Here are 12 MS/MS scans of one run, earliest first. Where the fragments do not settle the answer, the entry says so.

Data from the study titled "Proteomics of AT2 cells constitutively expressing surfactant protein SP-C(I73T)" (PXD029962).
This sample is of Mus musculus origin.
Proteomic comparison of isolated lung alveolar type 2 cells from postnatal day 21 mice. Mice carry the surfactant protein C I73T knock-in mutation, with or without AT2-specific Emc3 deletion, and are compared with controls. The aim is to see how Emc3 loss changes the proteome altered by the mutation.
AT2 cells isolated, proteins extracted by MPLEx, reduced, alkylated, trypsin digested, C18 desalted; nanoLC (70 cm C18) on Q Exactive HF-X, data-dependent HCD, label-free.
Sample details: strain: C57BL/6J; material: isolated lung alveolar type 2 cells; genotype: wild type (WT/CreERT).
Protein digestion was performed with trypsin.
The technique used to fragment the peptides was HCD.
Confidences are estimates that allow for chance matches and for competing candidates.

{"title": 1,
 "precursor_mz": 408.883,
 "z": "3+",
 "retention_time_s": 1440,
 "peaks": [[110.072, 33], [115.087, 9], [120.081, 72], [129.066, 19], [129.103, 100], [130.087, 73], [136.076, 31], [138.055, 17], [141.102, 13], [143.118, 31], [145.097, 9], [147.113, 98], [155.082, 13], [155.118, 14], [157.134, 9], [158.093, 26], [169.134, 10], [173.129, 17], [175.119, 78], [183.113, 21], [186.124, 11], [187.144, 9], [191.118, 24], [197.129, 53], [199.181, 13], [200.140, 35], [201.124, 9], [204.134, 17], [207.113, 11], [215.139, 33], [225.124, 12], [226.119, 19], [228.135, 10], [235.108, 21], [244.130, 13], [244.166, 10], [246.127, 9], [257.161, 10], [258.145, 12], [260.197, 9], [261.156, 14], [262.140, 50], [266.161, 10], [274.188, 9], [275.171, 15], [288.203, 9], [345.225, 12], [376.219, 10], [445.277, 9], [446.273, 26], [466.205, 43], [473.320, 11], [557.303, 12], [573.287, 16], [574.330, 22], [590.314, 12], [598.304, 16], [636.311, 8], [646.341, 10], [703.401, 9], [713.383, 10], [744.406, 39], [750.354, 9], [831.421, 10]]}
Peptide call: (+57.02)-HVGDLGNVTAGK 55%; alternatively H(+57.02)VGDLGNVTAGK 15%
Positional isomers that this scan does not fully resolve.
Marked peaks under the best match:
imm H	110.072
y1-H2O	129.103
y1-NH3	130.087
y1	147.113
y2-H2O	186.124
y2	204.134
y3-H2O	257.161
y3-NH3	258.145
a2	266.161
y3	275.171
y4	376.219
b4	466.205
b6	636.311
b7	750.354

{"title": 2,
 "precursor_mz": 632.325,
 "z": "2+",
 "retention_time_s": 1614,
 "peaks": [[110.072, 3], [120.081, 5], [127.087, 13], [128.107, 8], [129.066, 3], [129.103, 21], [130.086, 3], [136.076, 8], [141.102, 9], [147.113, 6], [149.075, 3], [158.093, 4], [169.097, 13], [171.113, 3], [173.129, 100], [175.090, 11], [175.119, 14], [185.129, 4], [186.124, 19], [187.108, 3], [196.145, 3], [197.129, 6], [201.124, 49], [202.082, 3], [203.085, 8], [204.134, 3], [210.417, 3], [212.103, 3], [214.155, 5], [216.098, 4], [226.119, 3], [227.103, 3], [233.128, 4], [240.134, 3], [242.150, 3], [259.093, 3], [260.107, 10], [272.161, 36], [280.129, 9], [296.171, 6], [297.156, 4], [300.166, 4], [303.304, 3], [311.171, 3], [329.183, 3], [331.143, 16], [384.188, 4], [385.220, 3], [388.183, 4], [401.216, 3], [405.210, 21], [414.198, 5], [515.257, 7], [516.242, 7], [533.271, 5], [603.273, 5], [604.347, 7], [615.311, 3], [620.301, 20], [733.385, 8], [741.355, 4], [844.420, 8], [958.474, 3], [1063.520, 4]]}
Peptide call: TVAMQISQK(+57.02)NS 75%
Marked peaks:
internal VA	171.113
a2	173.129
internal AM-CO	175.090
b2	201.124
y2-H2O	202.082
internal AM	203.085
internal QI-CO	214.155
internal SQ	216.098
internal QI	242.150
internal MQ	260.107
b3	272.161
internal K(+57.02)N	300.166
internal QIS-H2O	311.171
internal QIS	329.183
internal AMQ	331.143
y3-NH3	388.183
internal SQK(+57.02)	401.216
y3	405.210
y4-H2O	515.257
y4-NH3	516.242
y4	533.271
y5-NH3	603.273
y5	620.301
y6	733.385
y7-NH3	844.420
y9	1063.520

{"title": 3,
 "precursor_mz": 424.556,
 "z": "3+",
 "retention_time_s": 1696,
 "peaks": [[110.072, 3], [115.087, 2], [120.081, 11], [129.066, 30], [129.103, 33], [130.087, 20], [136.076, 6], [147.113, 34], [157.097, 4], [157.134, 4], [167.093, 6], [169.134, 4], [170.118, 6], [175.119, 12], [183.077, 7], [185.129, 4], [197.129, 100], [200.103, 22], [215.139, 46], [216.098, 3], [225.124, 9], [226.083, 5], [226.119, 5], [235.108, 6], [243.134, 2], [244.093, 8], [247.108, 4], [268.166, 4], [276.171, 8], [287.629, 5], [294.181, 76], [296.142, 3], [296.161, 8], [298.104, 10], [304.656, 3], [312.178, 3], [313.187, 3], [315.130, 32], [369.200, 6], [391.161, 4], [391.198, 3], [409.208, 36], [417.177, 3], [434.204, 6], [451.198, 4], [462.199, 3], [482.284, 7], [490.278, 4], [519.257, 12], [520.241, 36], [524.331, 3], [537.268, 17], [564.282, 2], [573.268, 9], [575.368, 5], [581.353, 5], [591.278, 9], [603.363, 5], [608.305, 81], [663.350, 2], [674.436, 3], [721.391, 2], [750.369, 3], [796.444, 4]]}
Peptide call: SPQYSQVIH(+57.02)R 40%
Marked peaks:
imm H	110.072
imm Y	136.076
a2	157.097
y1	175.119
y2	369.200
y3	482.284
y4	581.353
y6	796.444

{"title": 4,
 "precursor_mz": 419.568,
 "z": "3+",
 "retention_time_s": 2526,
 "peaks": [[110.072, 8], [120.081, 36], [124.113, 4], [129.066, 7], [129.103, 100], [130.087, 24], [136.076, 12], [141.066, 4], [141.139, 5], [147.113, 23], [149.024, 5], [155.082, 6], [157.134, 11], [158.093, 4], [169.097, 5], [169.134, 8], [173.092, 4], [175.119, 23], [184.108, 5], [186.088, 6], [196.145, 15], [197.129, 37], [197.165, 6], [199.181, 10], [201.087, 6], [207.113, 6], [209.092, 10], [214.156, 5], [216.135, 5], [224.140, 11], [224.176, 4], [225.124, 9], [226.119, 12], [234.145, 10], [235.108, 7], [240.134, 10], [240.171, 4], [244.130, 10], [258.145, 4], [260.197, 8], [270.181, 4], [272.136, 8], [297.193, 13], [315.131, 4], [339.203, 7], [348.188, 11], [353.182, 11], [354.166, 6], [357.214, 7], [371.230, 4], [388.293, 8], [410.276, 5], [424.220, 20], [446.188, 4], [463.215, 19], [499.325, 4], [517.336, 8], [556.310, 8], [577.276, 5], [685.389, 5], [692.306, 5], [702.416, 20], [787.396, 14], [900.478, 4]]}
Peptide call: DKILGAT(-18.01)IDNSK 85%
Marked peaks:
y1-H2O	129.103
y1-NH3	130.087
y1	147.113
a2	216.135
b2-H2O	226.119
y2	234.145
b2	244.130
b3-H2O	339.203
y3	348.188
b3	357.214
y4-NH3	446.188
y4	463.215
y8	787.396
y9	900.478

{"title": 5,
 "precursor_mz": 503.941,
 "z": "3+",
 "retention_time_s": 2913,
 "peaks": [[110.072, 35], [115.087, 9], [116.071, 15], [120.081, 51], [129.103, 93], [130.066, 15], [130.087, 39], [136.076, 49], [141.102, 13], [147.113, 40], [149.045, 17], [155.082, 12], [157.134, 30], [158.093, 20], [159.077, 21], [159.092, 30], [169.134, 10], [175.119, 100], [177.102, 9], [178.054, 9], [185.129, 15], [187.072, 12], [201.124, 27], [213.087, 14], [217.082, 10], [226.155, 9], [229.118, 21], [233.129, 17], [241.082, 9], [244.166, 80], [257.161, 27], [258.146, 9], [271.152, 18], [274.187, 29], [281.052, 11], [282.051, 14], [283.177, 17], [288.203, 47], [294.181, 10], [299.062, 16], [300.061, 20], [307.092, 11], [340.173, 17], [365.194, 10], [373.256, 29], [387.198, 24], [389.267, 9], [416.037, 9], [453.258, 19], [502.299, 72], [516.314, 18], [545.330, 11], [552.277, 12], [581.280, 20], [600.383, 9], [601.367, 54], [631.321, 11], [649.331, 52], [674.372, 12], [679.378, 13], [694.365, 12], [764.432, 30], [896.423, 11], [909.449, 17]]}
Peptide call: KPPPD(+57.02)GPYVEVVR 55%; alternatively K(+57.02)PPPDGPYVEVVR 10%; alternatively (+57.02)-KPPPDGPYVEVVR 5%
Positional isomers that this scan does not fully resolve.
Marked peaks under the best match:
imm Y	136.076
y1-NH3	158.093
y1	175.119
b2	226.155
y2-NH3	257.161
y2	274.187
y3	373.256
y4	502.299
y5	601.367
b6-H2O	631.321
b6	649.331
y6	764.432
b8	909.449

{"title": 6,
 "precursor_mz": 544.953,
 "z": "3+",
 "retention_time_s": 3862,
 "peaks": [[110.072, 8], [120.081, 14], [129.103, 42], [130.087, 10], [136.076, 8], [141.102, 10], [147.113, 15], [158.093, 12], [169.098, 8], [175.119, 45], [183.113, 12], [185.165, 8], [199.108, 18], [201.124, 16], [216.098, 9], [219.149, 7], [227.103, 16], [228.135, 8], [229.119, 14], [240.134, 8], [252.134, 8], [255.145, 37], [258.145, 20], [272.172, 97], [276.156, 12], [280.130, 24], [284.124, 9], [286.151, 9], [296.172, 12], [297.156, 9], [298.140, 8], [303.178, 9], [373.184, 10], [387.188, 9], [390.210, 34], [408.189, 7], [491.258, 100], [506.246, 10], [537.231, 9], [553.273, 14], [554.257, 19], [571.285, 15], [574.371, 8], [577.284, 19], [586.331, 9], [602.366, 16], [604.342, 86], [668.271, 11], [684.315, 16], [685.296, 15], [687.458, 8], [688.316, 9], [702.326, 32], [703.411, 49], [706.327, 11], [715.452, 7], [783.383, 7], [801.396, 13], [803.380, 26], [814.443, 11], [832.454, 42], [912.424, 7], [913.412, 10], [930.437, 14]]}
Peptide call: QK(+57.02)AGEMVEVLTSQR 45%; alternatively (+57.02)-QKAGEMVEVLTSQR 25%
Positional isomers that this scan does not fully resolve.
Marked peaks under the best match:
y1-NH3	158.093
y1	175.119
internal VE-CO	201.124
internal SQ	216.098
internal VE	229.119
y2-NH3	286.151
b2-H2O	296.172
b2-NH3	297.156
y2	303.178
y3-NH3	373.184
y3	390.210
y4	491.258
b9-H2O++	506.246
b5-H2O	553.273
b5-NH3	554.257
b5	571.285
y5-H2O	586.331
y5	604.342
b6-H2O	684.315
b6-NH3	685.296
b6	702.326
y6	703.411
b7-H2O	783.383
b7	801.396
y7-H2O	814.443
y7	832.454
b8-H2O	912.424
b8-NH3	913.412
b8	930.437

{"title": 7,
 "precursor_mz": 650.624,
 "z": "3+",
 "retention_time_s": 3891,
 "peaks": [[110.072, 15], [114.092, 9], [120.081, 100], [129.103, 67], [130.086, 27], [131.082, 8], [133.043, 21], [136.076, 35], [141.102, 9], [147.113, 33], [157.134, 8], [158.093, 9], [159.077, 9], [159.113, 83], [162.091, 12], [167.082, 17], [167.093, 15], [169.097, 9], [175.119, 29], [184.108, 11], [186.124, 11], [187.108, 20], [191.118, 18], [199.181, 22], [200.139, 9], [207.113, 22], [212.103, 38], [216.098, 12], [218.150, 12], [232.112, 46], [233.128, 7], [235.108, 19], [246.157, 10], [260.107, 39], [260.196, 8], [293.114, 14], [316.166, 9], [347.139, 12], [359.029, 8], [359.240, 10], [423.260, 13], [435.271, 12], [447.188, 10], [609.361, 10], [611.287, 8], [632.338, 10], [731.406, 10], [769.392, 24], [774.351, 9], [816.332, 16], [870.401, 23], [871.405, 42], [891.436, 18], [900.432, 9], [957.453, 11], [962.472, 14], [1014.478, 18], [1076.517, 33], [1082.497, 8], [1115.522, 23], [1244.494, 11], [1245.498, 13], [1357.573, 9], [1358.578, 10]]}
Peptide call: FSVC(+57.02)VLGDQQH(+57.02)C(+57.02)DEAK 30%; alternatively FSVC(+57.02)VLGDQQHC(+57.02)DE(+57.02)AK 5%
Positional isomers that this scan does not fully resolve.
Marked peaks under the best match:
imm H	110.072
imm F	120.081
y1-H2O	129.103
y1-NH3	130.086
imm C(cam)	133.043
y1	147.113
y2-H2O	200.139
a2	207.113
y2	218.150
b2	235.108
b3-H2O	316.166
internal SVC(+57.02)	347.139
y6	816.332
y10	1244.494
y10 isotope	1245.498
y11	1357.573
y11 isotope	1358.578

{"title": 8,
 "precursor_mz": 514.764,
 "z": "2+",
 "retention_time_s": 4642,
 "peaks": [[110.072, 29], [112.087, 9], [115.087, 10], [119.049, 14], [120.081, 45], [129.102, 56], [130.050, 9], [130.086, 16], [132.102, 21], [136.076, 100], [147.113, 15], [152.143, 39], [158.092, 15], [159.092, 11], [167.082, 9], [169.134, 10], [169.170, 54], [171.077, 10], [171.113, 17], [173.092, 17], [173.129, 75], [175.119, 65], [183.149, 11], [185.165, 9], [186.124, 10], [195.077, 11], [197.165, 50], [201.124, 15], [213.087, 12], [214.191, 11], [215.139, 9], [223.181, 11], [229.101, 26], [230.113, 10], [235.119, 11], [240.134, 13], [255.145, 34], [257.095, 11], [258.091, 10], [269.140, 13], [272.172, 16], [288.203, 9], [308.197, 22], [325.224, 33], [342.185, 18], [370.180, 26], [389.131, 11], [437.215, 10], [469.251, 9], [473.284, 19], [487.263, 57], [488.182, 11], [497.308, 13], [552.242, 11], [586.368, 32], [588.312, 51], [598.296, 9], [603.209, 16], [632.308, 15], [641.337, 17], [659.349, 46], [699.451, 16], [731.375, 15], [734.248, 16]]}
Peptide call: C(+39.99)LIATGGTPR 75%
Marked peaks:
imm R-NH3	112.087
y1-NH3	158.092
y1	175.119
a2	229.101
internal ATG	230.113
y2-NH3	255.145
b2	257.095
y2	272.172
a3	342.185
b3	370.180
y5-H2O	469.251
y5	487.263
y6	588.312
y7-H2O	641.337
y7	659.349

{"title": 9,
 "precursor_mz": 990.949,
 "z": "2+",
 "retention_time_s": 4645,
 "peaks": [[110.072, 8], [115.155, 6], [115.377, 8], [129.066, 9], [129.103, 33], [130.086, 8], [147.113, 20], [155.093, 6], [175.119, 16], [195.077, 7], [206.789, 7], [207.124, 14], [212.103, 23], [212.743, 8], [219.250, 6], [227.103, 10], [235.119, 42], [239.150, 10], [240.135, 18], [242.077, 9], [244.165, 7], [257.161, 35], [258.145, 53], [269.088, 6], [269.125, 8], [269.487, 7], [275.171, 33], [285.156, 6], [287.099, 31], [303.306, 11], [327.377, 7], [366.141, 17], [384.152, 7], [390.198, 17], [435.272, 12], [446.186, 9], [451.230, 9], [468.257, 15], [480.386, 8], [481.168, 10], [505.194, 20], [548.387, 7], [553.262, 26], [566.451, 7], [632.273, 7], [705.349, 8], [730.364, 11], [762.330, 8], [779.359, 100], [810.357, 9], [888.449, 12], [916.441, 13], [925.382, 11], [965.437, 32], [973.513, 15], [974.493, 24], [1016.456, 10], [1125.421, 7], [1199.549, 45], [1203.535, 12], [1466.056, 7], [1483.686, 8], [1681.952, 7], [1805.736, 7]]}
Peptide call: N(+0.98)GNPNGGGLPHWPEYDQK 85%; alternatively NGN(+0.98)PNGGGLPHWPEYDQK 10%
Positional isomers that this scan does not fully resolve.
Marked peaks under the best match:
imm H	110.072
y1-H2O	129.103
y1-NH3	130.086
y1	147.113
internal PH-CO	207.124
internal NP	212.103
internal PE	227.103
internal PH	235.119
y2-H2O	257.161
y2-NH3	258.145
b3-H2O	269.088
internal GNP	269.125
y2	275.171
internal GGGL	285.156
b3	287.099
b4-H2O	366.141
b4	384.152
y3	390.198
b5-NH3	481.168
internal PEYD	505.194
y4	553.262
y6-NH3	762.330
y6	779.359
internal PHWPEY	810.357
y7	965.437
b11	1016.456
y9	1199.549
y13	1483.686

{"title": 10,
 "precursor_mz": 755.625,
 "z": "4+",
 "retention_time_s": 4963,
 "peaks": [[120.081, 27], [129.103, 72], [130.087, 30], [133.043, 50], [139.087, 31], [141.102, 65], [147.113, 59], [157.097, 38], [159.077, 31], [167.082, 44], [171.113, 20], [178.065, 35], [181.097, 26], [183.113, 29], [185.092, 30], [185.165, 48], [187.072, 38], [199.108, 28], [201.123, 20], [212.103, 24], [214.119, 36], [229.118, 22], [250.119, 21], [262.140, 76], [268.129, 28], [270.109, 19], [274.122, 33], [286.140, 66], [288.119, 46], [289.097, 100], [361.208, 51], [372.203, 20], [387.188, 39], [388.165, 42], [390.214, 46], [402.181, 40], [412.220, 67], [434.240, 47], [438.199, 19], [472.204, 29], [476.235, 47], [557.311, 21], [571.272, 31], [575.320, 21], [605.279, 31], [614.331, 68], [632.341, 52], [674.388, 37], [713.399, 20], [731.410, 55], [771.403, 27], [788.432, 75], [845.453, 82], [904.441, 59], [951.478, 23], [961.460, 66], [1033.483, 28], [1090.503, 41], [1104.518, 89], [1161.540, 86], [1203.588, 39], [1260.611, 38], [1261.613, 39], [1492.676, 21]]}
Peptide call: (+57.02)-KTFPTVNPSTGEVIC(+57.02)QVAEGNKEDVDK 70%
Marked peaks:
imm F	120.081
y1-H2O	129.103
y1-NH3	130.087
imm C(cam)	133.043
y1	147.113
y2	262.140
internal PST-H2O	268.129
internal TGE-H2O	270.109
internal PST	286.140
internal TGE	288.119
y3	361.208
internal TGEV	387.188
internal C(+57.02)QV	388.165
internal IC(+57.02)Q	402.181
internal PTVN	412.220
b3	434.240
internal PSTGE	472.204
y4	476.235
internal PSTGEV	571.272
y5	605.279
b5-H2O	614.331
b5	632.341
b6-H2O	713.399
b6	731.410
b7	845.453
y8	904.441
y9	1033.483
y10	1104.518
y11	1203.588

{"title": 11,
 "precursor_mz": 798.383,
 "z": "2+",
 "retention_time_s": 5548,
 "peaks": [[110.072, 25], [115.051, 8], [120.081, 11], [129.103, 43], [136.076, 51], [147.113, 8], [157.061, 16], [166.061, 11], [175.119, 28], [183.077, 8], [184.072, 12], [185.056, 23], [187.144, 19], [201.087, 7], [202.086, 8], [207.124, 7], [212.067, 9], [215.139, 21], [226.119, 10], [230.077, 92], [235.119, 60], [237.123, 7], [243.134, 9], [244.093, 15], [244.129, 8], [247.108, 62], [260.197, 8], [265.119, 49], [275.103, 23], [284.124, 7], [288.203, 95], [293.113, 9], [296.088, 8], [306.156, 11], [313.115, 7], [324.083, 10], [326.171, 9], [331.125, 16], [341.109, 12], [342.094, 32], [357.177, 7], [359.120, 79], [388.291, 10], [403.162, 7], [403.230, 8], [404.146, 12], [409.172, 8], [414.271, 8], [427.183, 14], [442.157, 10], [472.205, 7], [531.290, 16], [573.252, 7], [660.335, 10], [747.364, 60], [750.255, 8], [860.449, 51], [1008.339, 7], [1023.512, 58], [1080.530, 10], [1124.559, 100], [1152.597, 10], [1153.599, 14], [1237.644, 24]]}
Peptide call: NN(+0.98)EITYLSEQDLR 75%; alternatively N(+0.98)NEITYLSEQDLR 20%
Positional isomers that this scan does not fully resolve.
Marked peaks under the best match:
imm Y	136.076
y1	175.119
internal IT-CO	187.144
b2-H2O	212.067
internal IT	215.139
b2	230.077
internal TY-CO	237.123
internal EI	243.134
internal QD	244.093
internal TY-H2O	247.108
internal TY	265.119
y2	288.203
a3	331.125
b3-H2O	341.109
b3-NH3	342.094
internal QDL	357.177
b3	359.120
y3	403.230
b4	472.205
y4	531.290
b5	573.252
y5	660.335
y6	747.364
y7	860.449
y8	1023.512
y9	1124.559
y10	1237.644

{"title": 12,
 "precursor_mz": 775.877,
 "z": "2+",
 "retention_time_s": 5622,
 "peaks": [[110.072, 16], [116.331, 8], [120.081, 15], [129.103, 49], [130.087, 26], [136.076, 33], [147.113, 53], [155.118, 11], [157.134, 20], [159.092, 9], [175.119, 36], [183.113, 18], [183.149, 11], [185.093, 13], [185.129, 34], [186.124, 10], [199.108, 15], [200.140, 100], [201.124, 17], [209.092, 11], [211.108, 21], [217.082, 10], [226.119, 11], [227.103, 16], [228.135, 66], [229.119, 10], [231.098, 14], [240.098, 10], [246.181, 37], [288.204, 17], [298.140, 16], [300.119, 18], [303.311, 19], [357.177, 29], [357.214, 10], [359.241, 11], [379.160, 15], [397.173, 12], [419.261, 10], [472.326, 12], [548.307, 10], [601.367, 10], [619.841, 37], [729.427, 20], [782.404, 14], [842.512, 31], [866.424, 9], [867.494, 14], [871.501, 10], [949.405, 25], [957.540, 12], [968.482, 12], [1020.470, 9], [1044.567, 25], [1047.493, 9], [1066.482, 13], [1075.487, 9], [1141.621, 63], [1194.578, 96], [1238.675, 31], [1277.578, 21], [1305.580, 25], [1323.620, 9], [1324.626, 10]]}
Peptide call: unidentified